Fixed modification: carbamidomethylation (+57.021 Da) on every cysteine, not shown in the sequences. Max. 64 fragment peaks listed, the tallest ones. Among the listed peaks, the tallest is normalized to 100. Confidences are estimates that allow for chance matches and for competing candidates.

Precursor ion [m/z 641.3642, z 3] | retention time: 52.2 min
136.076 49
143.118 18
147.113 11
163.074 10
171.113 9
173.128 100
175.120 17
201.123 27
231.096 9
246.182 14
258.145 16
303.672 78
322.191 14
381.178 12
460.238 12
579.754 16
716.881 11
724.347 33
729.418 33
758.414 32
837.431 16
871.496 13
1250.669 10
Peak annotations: 147.113 is y1 | 173.128 is a2 | 201.123 is b2 | 258.145 is y2-NH3 | 758.414 is y7 | 871.496 is y8 | 1250.669 is y11
Ranking: {"SLTEIKEHLINGQALQK": "90%"}
Mods: none; Formula: C84H144N24O27; Share of listed intensity explained: 37%; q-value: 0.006; From protein: Pyrimidine-nucleoside phosphorylase (pdp, Q8DU33); Location: 288-304; Protein's organism: Streptococcus mutans; Residues the ladder does not order: S1-L2, T3-K6, E7-L9, N11-Q16

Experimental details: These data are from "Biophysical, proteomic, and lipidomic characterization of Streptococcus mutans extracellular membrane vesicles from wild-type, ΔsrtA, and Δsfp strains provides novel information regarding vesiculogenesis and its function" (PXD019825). Taxonomy: Streptococcus mutans serotype C. Recorded for this sample: material: cytoplasmic membrane; medium: Terleckyj defined medium; genotype: wild type. The peptides result from digestion with trypsin. Mass spectrometer used: Q Exactive HF.